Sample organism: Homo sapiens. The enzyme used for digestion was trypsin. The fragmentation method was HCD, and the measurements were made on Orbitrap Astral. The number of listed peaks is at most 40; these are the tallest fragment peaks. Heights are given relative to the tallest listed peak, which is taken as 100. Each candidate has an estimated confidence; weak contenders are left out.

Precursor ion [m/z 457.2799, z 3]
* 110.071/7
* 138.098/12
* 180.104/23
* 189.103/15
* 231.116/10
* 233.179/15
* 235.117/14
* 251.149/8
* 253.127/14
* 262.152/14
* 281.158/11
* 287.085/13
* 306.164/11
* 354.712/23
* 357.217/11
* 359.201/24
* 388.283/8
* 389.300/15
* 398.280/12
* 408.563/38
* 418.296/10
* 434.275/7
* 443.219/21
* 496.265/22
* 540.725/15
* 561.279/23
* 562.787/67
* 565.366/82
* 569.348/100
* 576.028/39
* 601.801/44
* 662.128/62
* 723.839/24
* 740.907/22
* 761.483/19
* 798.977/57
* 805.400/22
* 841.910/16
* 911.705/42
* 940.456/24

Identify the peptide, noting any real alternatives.
1. [+304.2071]-LFPVLHPSR (confidence 0.99)

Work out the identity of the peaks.
  565.366 b2
  359.201 y3
  180.104 y3++
  354.712 y6++
  496.265 y4
  761.483 b4
  262.152 y2
  418.296 b1
  110.071 imm. H